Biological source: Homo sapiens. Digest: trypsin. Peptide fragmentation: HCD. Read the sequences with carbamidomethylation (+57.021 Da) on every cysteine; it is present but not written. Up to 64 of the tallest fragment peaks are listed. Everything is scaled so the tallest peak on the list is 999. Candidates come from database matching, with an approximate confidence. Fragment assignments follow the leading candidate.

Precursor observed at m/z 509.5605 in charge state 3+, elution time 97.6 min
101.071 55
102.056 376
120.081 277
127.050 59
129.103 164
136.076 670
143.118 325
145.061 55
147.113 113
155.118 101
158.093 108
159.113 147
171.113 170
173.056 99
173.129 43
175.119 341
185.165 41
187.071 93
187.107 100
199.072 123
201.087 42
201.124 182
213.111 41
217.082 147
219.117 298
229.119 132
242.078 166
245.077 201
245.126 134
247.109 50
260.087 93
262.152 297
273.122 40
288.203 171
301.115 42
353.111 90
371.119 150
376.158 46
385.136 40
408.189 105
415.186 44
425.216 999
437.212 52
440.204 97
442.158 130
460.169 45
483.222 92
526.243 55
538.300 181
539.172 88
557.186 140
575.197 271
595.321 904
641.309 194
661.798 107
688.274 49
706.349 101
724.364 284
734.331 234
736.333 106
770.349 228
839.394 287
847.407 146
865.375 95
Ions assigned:
- 102.056: imm(E)
- 136.076: imm(Y)
- 143.118: int GL-CO
- 145.061: a2
- 158.093: y1-NH3
- 171.113: int GL
- 173.056: b2
- 175.119: y1
- 187.071: int AD
- 199.072: int SE-H2O
- 201.087: int EA
- 201.124: int DI-CO
- 213.111: y3^2
- 217.082: int SE
- 229.119: int DI
- 242.078: b3-H2O
- 245.077: int DE
- 245.126: y2-NH3
- 260.087: b3
- 262.152: y2
- 371.119: b4-H2O
- 408.189: y3-NH3
- 415.186: int ADID
- 425.216: y3
- 442.158: b5-H2O
- 460.169: b5
- 538.300: y4
- 557.186: b6-H2O
- 575.197: b6
- 595.321: y5
- 688.274: b7
- 706.349: y6-H2O
- 724.364: y6
- 839.394: y7
Sequence: N[+0.9840]GSEADIDEGLYSR, very high, 99%
Mods: deamidation on N1 | Calculated monoisotopic mass: 1525.6532 Da | Precursor mass error: +4.2 ppm | Intensity explained: 69% | Cleavages seen: 11 of 13 | From protein: Ubiquitin-like modifier-activating enzyme 1 (UBA1, P22314) | Observed mass: 1525.660 Da | Residues the ladder does not order: N1-G2, E4-A5